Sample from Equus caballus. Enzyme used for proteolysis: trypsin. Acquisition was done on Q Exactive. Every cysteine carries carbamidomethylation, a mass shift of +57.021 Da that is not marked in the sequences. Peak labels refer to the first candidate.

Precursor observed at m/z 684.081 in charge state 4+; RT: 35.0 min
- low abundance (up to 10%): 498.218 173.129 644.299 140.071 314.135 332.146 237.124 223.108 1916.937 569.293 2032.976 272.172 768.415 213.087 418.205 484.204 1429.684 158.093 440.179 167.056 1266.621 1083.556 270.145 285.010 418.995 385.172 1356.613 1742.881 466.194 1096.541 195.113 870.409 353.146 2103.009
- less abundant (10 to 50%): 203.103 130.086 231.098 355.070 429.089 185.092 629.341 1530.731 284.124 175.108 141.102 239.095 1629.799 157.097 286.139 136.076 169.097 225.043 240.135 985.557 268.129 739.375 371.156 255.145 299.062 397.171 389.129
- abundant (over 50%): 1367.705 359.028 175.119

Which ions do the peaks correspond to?
175.119 (y1 +R), 418.205 (y3 +QD), 644.299 (y5 +PE), 569.293 (y9^2), 1266.621 (y10 +E), 1429.684 (y11 +Y), 1530.731 (y12 +T), 1629.799 (y13 +V), 1742.881 (y14 +L), 1916.937 (y16 +SS), 2103.009 (y18 +AD), 203.103 (b2 +TT), 158.093 (y1-NH3), 870.409 (y7-NH3), 185.092 (b2-H2O), 286.139 (b3-H2O), 175.108 (a2), 270.145 (int. TPA), 284.124 (int. PAD), 314.135 (int. TTE-H2O), 332.146 (int. TTE), 371.156 (int. PADS), 385.172 (int. TPAD), 136.076 (immonium Y)

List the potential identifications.
TTTETPADSSLVTYELHSRPEQDR
Confidence: high, 99%
Could also be: none

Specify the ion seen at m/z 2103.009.
The signal at m/z 2103.009 corresponds to y18, namely the last 18 residues (ADSSLVTYELHSRPEQDR), charge 1+.

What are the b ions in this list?
b2.

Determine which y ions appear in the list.
y1, y3, y5, y9, y10, y11, y12, y13, y14, y16 and y18.

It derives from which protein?
Dynactin subunit 2 (DCTN2, A0A9L0T5N9), residues 196 to 219 (shared; other genes: 1).